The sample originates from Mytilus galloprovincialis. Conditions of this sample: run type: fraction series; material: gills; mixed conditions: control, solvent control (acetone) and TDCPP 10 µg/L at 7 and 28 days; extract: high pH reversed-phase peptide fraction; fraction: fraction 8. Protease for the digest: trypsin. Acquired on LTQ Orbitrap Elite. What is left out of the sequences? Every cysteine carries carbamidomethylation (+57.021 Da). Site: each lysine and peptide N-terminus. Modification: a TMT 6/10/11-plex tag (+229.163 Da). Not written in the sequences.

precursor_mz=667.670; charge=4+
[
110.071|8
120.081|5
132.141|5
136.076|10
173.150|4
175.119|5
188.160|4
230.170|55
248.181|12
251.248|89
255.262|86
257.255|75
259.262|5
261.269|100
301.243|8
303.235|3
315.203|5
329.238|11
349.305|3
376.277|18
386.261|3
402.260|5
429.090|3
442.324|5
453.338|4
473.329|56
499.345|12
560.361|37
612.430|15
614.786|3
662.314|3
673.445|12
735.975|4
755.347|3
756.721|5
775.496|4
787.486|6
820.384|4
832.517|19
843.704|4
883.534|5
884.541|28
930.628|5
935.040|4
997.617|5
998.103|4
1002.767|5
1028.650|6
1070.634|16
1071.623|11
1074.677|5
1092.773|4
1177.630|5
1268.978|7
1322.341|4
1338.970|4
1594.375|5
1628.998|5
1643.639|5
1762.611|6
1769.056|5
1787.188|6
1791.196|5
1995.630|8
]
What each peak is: 376.277 [y1 +K], 473.329 [y2 +P], 560.361 [y3 +S], 673.445 [y4 +I], 787.486 [y5 +N], 884.541 [y6 +P], 997.617 [y7 +L], 329.238 [b1 +V], 442.324 [b2 +I], 1028.650 [b5 +NKD], 301.243 [a1], 230.170 [tag ion]
Assignment: VINKDGIKDLPNISPK, probability 99%
Modifications: only the fixed ones
Calculated monoisotopic mass: 2666.6506 Da
Backbone bonds with an ion: 10 of 15
Protein: Proteasome subunit beta (MGAL_10B071292, A0A8B6CKU0)
Species: Mytilus galloprovincialis
Neutral mass: 2666.651 Da
Residues whose order the peaks leave open: N3-D5, G6-D9